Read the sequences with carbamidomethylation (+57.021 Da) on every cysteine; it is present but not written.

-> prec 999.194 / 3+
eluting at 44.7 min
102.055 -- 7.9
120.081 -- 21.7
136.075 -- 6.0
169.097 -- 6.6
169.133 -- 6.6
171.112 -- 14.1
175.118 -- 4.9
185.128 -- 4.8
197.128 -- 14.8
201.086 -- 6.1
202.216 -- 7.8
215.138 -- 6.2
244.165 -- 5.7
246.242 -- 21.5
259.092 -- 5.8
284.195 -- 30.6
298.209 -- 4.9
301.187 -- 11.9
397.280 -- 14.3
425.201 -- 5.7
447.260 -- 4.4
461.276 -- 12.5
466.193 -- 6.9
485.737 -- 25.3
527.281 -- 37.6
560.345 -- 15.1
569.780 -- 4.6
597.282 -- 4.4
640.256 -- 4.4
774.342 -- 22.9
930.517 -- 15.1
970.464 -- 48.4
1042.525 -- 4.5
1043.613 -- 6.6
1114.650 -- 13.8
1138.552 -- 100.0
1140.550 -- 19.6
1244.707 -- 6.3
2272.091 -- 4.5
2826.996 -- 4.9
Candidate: VALLYLQELAEELSTALPAPVSCPEGPK [very likely]
PTMs: only the fixed ones
Theoretical neutral mass: 2994.5624 Da
Intensity explained: 78%
Backbone bonds with an ion: 13 of 27
Taxon: Homo sapiens
Order taken from the database: V1-A2, L6-E8, E11-L17, P18-A19, P20-V21, S22-C23, P24-E25, P27-K28
Fragment annotation: 244.165 [y2] | 301.187 [y3] | 527.281 [y5] | 774.342 [y7] | 970.464 [y9] | 485.737 [y9++] | 1138.552 [y11] | 569.780 [y11++] | 171.112 [b2] | 284.195 [b3] | 397.280 [b4] | 560.345 [b5] | 930.517 [b8] | 1043.613 [b9] | 1114.650 [b10] | 169.097 [int. PA] | 169.133 [int. PV-CO] | 185.128 [int. AL] | 197.128 [int. PV] | 201.086 [int. AE] | 259.092 [int. EE] | 298.209 [int. ALL] | 461.276 [int. ALLY] | 102.055 [imm(E)] | 136.075 [imm(Y)]

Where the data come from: The sample was taken from Homo sapiens. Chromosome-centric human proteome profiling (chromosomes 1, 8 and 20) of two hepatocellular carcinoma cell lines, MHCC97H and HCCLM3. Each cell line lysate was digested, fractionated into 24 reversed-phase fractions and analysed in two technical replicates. The sample: run type: fraction series; strain: HCCLM3; material: cells; health: hepatocellular carcinoma; method: Q Exactive, data-dependent LC-MS/MS. Peptide fragmentation: HCD.